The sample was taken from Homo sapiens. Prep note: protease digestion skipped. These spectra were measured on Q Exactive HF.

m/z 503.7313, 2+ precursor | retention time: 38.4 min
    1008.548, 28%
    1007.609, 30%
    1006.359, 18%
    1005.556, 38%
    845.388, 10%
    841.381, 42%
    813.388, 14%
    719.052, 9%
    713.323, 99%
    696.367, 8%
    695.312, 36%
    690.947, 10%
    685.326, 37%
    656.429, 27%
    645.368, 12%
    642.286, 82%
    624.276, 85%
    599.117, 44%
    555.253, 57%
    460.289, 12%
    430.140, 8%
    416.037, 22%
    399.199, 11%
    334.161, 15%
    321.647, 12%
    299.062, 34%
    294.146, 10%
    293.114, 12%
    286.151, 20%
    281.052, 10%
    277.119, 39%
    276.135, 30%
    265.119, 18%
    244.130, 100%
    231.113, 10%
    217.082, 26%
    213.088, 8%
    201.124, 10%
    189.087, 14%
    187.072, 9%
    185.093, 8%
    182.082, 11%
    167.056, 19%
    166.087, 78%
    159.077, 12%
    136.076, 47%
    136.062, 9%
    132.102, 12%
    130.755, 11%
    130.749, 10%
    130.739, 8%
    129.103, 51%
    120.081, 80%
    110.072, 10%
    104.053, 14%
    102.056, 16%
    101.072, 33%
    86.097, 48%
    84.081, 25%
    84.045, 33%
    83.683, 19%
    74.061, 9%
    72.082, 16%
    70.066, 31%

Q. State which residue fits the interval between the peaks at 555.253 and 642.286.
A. The observed gap, 87.033, agrees with the residue mass of serine (S), 87.032.

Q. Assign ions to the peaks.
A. 166.087 is y1 +F, 294.146 is y2 +Q, 286.151 is b2 +RE, 555.253 is b5 +PGD, 642.286 is b6 +S, 321.647 is b6++, 713.323 is b7 +A, 841.381 is b8 +Q, 276.135 is y2-H2O, 277.119 is y2-NH3, 624.276 is b6-H2O, 695.312 is b7-H2O, 685.326 is a7, 813.388 is a8, 70.066 is immonium P, 84.045 is immonium E-H2O, 101.072 is immonium Q, 102.056 is immonium E, 120.081 is immonium F

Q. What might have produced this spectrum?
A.
1) REPGDSAQF (0.99)

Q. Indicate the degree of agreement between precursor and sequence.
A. From the calculated m/z, 503.7331, an error of -3.5 ppm follows.

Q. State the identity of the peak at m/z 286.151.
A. m/z: 286.151 | Ion: b2 | Description: the first 2 residues (RE), charge 1+